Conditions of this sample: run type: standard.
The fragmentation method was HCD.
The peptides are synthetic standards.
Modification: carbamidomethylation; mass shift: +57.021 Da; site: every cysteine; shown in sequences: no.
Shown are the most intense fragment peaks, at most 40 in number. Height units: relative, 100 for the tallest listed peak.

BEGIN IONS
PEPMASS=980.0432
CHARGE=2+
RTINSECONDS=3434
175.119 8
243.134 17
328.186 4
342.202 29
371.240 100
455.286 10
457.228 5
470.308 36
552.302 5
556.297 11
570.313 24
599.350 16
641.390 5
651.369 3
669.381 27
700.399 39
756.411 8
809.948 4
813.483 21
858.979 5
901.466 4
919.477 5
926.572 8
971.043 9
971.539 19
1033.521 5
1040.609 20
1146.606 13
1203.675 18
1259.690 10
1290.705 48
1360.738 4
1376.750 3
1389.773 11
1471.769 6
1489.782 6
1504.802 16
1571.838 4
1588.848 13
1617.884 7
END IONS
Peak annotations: [(175.119, "y1"), (371.240, "y3"), (470.308, "y4"), (599.350, "y5"), (700.399, "y6"), (813.483, "y7"), (926.572, "y8"), (1040.609, "y9"), (1203.675, "y10"), (1290.705, "y11"), (1389.773, "y12"), (1504.802, "y13"), (1617.884, "y14"), (858.979, "y15^2+"), (243.134, "b2"), (342.202, "b3"), (455.286, "b4"), (570.313, "b5"), (669.381, "b6"), (756.411, "b7"), (919.477, "b8"), (1033.521, "b9"), (1146.606, "b10"), (1259.690, "b11"), (1360.738, "b12"), (1489.782, "b13"), (1588.848, "b14"), (552.302, "b5-H2O"), (651.369, "b6-H2O"), (901.466, "b8-H2O"), (1471.769, "b13-H2O"), (641.390, "a6"), (971.043, "precursor-H2O^2+"), (971.539, "precursor-NH3^2+"), (328.186, "int VLD"), (457.228, "int EVLD")]
Assignment: IEVLDVSYNLLTEVPVR
Confidence: 0.99
Modifications: none
Elemental formula: C89H147N21O28
Error: -0.3 ppm
Intensity explained: 96%
Backbone bonds with an ion: 14 of 16
Precursor neutral mass: 1958.072 Da
Order not shown by the fragments: I1-E2, P15-V16